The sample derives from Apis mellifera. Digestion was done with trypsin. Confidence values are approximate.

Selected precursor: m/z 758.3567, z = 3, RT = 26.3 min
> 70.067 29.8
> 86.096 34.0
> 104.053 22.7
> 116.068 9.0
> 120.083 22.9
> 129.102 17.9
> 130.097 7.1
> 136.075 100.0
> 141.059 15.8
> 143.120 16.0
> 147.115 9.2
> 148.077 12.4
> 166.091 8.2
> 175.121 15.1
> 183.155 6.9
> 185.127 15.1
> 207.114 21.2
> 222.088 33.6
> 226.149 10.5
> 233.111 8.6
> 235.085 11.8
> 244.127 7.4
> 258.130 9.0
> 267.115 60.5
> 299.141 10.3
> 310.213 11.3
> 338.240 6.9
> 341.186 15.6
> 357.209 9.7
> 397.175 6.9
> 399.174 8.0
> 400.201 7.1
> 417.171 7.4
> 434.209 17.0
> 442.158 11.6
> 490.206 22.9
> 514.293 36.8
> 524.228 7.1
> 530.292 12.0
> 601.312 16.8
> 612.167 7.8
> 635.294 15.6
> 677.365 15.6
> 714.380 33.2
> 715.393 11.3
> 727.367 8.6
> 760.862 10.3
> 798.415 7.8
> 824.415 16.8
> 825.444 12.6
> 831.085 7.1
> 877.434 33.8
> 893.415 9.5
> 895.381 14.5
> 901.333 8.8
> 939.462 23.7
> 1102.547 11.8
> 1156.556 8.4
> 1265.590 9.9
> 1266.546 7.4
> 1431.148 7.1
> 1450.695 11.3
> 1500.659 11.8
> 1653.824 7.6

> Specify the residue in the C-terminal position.
R (arginine).

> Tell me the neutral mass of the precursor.
2272.048 Da; that is (m/z − 1.00728) times 3.

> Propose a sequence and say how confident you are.
MYPKDPYLYYDFYPLER
Est. probability: 0.99

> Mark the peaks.
70.067 = Imm-P; 86.096 = Imm-L/I; 104.053 = Imm-M; 120.083 = Imm-F; 136.075 = Imm-Y; 175.121 = y1; 244.127 = int(KD); 267.115 = a2; 341.186 = int(PKD); 442.158 = int(YYD); 514.293 = y4; 635.294 = b5; 677.365 = y5; 714.380 = int(PKDPYL); 715.393 = int(PKDPYL)+i; 824.415 = y6; 877.434 = y13²⁺; 895.381 = b7; 939.462 = y7; 1102.547 = y8; 1265.590 = y9

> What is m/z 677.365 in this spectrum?
m/z 677.365 is assigned as y5, that is, the last 5 residues (YPLER), charge 1+.